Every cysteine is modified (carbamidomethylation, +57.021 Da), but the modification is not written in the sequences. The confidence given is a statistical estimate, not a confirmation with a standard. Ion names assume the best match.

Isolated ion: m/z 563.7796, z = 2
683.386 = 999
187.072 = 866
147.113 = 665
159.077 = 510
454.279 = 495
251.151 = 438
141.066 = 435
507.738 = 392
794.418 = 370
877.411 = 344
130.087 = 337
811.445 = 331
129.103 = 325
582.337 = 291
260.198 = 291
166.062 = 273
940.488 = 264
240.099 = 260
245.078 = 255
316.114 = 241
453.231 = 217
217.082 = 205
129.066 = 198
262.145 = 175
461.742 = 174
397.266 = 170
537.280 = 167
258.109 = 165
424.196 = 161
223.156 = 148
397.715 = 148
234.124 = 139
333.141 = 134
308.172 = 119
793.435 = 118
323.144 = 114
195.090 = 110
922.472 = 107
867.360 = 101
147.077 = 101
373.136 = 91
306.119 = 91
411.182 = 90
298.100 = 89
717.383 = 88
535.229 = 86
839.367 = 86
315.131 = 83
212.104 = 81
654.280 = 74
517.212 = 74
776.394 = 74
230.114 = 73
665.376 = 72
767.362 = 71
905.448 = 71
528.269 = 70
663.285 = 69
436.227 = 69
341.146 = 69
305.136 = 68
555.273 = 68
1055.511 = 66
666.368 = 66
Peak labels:
ion	m/z
y1 +K	147.11
y2 +I	260.20
y4 +GH	454.28
y5 +Q	582.34
y6 +T	683.39
y7 +Q	811.45
y8 +E	940.49
y9 +D	1055.51
b2 +AD	187.07
b3 +E	316.11
b8	867.36
y1-H2O	129.10
y1-NH3	130.09
y6-H2O	665.38
y7-H2O	793.44
y7-NH3	794.42
y7-NH3++	397.72
y8-H2O	922.47
y8-H2O++	461.74
a2	159.08
a8	839.37
int. GH	195.09
int. QT-H2O	212.10
int. DE-CO	217.08
int. HI-CO	223.16
int. QT	230.11
int. EQ-H2O	240.10
int. DE	245.08
int. HI	251.15
int. EQ	258.11
int. GHI	308.17
int. DEQ	373.14
int. TQGH	424.20
Peptide candidates:
#1 ADEQTQGHIK, probability 0.99
Elemental formula: C46H75N15O18
Calculated mass: 1125.5415 Da
Precursor mass error: +2.8 ppm
Explained intensity: 68%
Bonds covered: 8 of 9
Measured neutral mass: 1125.545 Da
Order not fixed by the main ion series: G7-H8

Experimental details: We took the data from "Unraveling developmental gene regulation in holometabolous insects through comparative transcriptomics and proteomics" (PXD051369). The sample analysed here came from Bombyx mori. The sample: material: whole animal; time: pupa, day 3 post-pupation; stage: pupa. Protein digestion was performed with trypsin. Measured on Orbitrap Exploris 480 (HCD).